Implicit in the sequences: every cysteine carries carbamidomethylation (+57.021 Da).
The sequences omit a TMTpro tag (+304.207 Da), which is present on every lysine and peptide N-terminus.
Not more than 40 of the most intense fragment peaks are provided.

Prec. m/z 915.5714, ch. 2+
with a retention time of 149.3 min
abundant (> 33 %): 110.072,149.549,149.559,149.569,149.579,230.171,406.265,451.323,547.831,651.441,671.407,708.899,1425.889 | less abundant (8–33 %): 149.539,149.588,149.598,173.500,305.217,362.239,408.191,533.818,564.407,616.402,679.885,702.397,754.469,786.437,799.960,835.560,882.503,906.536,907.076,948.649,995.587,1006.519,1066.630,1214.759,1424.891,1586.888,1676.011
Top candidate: TPLHEIALSIK (0.99)
Mods: only the fixed ones; Protein's organism: Mus musculus
Assigned peaks:
  110.072 imm(H)
  305.217 whole tag
  406.265 b1+
  451.323 y1+
  533.818 b7++
  564.407 y2+
  616.402 b3+
  651.441 y3+
  835.560 y5+
  882.503 b5+
  948.649 y6+
  995.587 b6+
  1066.630 b7+
  1214.759 y8+
  1424.891 y10+
  1425.889 y10+ isotope

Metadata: The sample was sourced from Mus musculus. Proteolytic enzyme: trypsin. Tandem mass spectra were obtained on Orbitrap Fusion by means of HCD fragmentation.